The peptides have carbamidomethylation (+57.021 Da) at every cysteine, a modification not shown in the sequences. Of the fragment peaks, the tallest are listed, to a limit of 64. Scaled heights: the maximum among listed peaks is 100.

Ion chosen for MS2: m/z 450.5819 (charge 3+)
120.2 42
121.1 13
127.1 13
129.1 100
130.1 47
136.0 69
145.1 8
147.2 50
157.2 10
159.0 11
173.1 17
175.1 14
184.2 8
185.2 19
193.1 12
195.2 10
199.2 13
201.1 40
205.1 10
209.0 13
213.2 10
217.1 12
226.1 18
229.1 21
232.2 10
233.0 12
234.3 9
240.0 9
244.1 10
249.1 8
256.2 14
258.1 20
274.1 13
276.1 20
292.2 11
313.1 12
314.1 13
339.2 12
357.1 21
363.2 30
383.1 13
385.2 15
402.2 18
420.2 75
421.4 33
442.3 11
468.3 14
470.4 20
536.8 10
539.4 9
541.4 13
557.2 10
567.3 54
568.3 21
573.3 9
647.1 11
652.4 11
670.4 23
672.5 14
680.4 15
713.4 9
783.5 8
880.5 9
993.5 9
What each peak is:
147.2 y1 +K
276.1 y2 +E
363.2 y3 +S
420.2 y4 +G
567.3 y5 +F
680.4 y6 +L
880.5 y8 +AE
993.5 y9 +L
229.1 b2 +LD
357.1 b3 +K
470.4 b4 +L
541.4 b5 +A
670.4 b6 +E
783.5 b7 +L
129.1 y1-H2O
258.1 y2-H2O
402.2 y4-H2O
339.2 b3-H2O
652.4 b6-H2O
201.1 a2
120.2 F immonium
568.3 y5 13C
Candidates: {"LDKLAELFGSEK": "99%"}
Elemental formula: C61H100N14O20
Explained intensity: 51%
Bond coverage: 10 of 11
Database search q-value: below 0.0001
Source protein: Ribosome-binding ATPase YchF (ychF, A0R2T0)
Location: 51-62
Organism: Mycolicibacterium smegmatis
Order not shown by the fragments: L1-D2

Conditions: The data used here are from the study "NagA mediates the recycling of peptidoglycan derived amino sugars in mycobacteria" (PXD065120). Sample organism: Mycolicibacterium smegmatis. Cells grown in 7H9 to OD600 0.8, lysed by lysozyme, bead-beating and sonication; proteins run briefly on SDS-PAGE, in-gel trypsin digestion; nanoLC on Orbitrap Fusion, HCD, label-free. Conditions of this sample: material: whole cells; medium: Middlebrook 7H9; time: mid-exponential phase (OD600 0.8); genotype: nagA deletion mutant. Proteolysis was carried out with trypsin. Which instrument? Orbitrap Fusion. Fragment tolerance: 0.5 m/z.